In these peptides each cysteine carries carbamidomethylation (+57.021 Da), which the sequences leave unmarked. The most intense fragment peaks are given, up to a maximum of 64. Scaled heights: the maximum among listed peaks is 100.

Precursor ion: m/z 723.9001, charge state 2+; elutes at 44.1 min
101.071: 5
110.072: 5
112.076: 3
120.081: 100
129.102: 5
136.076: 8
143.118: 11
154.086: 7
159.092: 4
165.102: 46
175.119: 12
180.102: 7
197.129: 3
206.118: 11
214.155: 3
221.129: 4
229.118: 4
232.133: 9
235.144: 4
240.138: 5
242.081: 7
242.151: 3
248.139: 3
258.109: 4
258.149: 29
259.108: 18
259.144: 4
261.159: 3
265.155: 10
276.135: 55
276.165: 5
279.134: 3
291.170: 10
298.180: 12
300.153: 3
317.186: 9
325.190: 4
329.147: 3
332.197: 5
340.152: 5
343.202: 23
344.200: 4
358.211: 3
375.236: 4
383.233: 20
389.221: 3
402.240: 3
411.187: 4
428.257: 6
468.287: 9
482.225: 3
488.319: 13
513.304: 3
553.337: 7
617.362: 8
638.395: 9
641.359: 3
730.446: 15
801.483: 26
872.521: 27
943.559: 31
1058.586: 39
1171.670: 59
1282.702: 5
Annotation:
immonium Q: 101.071
immonium F: 120.081
y1: 175.119
QL-CO internal: 214.155
LD internal: 229.118
QL internal: 242.151
a2: 248.139
DAA internal: 258.109
b2-NH3: 259.108
b2: 276.135
y2: 276.165
LDA internal: 300.153
DAAA internal: 329.147
y3-NH3: 358.211
y3: 375.236
b3: 389.221
y4: 488.319
y5: 617.362
y12-H2O++: 641.359
y6: 730.446
y7: 801.483
y8: 872.521
y9: 943.559
y10: 1058.586
y11: 1171.670
y12-NH3: 1282.702
Best candidate: FQLDAAALELVTR (near certain, 99%)
PTMs: none; Theoretical neutral mass: 1445.7878 Da; Error: -1.5 ppm; Share of listed intensity explained: 58%; Cleavages seen: 11 of 12; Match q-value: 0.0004; Observed mass: 1445.786 Da; Order not fixed by the main ion series: F1-Q2

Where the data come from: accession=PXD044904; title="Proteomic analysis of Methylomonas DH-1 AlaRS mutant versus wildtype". The sample was obtained from Methylomonas sp. Recorded for this sample: strain: DH-1; material: cells; medium: nitrate mineral salts medium with 20% methane. The sample was digested using trypsin. Spectra were acquired by HCD fragmentation; the instrument was Q Exactive Plus.